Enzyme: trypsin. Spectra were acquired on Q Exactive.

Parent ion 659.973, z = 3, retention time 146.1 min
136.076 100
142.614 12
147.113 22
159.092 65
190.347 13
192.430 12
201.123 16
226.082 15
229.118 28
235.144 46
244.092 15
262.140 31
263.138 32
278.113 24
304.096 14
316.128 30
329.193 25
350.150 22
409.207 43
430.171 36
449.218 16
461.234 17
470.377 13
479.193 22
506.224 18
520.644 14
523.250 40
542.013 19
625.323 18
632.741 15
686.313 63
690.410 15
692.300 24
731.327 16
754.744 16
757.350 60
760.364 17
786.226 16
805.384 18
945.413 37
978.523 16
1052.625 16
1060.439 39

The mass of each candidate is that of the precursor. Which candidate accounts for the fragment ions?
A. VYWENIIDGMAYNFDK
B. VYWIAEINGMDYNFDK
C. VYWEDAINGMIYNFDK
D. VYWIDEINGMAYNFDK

Answer: A

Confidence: firm
Annotation: Y immonium (136.076), y1 (147.113), W immonium (159.092), internal ID-CO (201.123), internal EN-H2O (226.082), internal ID (229.118), a2 (235.144), internal EN (244.092), y2 (262.140), b2 (263.138), internal YN (278.113), internal DGM (304.096), internal WE (316.128), internal YW (350.150), y3 (409.207), internal WEN (430.171), b3 (449.218), internal YWE (479.193), y4-NH3 (506.224), y4 (523.250), y5 (686.313), b5 (692.300), y6 (757.350), b6 (805.384), y8 (945.413), y9 (1060.439)